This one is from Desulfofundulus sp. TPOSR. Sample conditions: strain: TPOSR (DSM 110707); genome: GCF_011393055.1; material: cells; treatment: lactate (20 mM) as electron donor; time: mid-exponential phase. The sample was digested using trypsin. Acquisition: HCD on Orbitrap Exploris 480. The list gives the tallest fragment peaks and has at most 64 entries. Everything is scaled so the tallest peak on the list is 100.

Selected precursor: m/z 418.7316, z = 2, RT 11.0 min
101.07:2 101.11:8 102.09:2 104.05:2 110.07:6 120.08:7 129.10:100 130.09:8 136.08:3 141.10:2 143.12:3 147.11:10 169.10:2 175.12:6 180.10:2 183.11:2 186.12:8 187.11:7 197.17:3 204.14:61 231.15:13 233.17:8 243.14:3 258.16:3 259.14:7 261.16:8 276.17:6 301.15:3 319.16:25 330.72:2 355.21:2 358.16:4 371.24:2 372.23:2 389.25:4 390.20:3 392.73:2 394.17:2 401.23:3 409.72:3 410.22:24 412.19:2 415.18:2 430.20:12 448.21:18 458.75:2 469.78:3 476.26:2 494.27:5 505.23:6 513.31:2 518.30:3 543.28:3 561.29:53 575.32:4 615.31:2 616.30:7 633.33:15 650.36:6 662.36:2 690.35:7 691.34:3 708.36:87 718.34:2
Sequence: KFLEDGK
Match probability: 99%
Alternative assignments: none found
PTMs: none
Calculated monoisotopic mass: 835.4440 Da
Matched intensity: 85%
Bond coverage: 6 of 6
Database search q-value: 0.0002
Neutral mass: 835.449 Da
Residues whose order the peaks leave open: none
Identified fragments:
  147.11 y1 +K
  204.14 y2 +G
  319.16 y3 +D
  448.21 y4 +E
  561.29 y5 +L
  708.36 y6 +F
  276.17 b2 +KF
  389.25 b3 +L
  518.30 b4 +E
  633.33 b5 +D
  690.35 b6 +G
  129.10 y1-H2O
  130.09 y1-NH3
  186.12 y2-H2O
  187.11 y2-NH3
  301.15 y3-H2O
  430.20 y4-H2O
  543.28 y5-H2O
  258.16 b2-H2O
  259.14 b2-NH3
  371.24 b3-H2O
  372.23 b3-NH3
  615.31 b5-H2O
  616.30 b5-NH3
  101.11 a1
  662.36 a6
  409.72 precursor-H2O 2+
  410.22 precursor-NH3 2+
  233.17 internal FL-CO
  243.14 internal LE
  261.16 internal FL
  358.16 internal LED
  390.20 internal FLE
  415.18 internal LEDG
  120.08 F immonium